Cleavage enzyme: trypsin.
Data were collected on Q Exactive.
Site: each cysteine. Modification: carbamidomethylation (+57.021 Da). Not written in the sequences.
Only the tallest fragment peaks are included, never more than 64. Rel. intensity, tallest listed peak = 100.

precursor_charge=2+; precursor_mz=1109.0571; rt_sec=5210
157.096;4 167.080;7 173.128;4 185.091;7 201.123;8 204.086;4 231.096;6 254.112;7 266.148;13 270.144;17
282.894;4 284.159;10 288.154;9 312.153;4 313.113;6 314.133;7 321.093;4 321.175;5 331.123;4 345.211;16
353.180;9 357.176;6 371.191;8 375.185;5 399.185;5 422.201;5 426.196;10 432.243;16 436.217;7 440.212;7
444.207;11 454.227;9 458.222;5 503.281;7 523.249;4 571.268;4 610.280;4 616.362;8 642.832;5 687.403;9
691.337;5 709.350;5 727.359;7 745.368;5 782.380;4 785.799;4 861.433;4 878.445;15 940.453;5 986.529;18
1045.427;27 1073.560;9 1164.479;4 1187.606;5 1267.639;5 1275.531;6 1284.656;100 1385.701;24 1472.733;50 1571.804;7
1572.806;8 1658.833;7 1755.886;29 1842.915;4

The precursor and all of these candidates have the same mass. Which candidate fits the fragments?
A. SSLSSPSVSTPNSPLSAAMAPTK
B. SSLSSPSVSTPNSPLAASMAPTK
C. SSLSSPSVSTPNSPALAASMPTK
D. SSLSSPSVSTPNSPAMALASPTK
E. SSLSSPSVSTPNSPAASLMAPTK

(D)
Tally of matched b and y ions: 16 for A, 16 for B, 16 for C, 20 for D and 16 for E.

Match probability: 99%
Assigned peaks:
int. SP-CO	157.096
int. SP-H2O	167.080
int. SL-CO	173.128
int. SP	185.091
int. SL	201.123
int. PSV-H2O	266.148
b3-H2O+	270.144
int. PSV	284.159
b3+	288.154
y3+	345.211
b4-H2O+	357.176
int. SPSV	371.191
b4+	375.185
y4+	432.243
b5-H2O+	444.207
y5+	503.281
y6+	616.362
y13++	642.832
y7+	687.403
b8-H2O+	727.359
b8+	745.368
y18++	878.445
y10+	986.529
y11+	1073.560
y12+	1187.606
y13-NH3+	1267.639
y13+	1284.656
y14+	1385.701
y15+	1472.733
y16+	1571.804
y16+ iso1	1572.806
y17+	1658.833
y18+	1755.886
y19+	1842.915